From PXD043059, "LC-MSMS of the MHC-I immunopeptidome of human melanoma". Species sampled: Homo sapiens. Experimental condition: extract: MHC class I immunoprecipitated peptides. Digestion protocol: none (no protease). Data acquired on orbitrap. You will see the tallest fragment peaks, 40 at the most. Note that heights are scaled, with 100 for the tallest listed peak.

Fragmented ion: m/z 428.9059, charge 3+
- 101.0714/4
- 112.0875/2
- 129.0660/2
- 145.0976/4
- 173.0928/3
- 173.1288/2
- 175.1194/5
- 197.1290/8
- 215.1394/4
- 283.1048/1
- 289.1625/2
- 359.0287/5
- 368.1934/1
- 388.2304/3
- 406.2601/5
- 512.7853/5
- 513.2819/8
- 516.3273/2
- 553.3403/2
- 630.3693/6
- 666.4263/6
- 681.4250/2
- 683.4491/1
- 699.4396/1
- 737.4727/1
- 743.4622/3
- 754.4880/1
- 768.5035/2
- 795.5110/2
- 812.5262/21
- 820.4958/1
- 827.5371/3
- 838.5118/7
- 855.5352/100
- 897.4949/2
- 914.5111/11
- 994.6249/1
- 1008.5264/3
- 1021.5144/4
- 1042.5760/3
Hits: {"EIQGNINKVNR": "confident, 99%"}
Monoisotopic mass: 1283.6946 Da; Precursor error: +1.0 ppm; Backbone bonds with an ion: 8 of 10; Source protein: Ras GTPase-activating-like protein IQGAP2 (IQGAP2, Q13576); Protein positions: 293-303; Neutral mass: 1283.696 Da
Peaks accounted for:
101.0714 imm(Q)
112.0875 imm(R-NH3)
175.1194 y1
215.1394 a2
289.1625 y2
388.2304 y3
513.2819 y9-NH3 2+
516.3273 y4
630.3693 y5
743.4622 y6
914.5111 y8
1042.5760 y9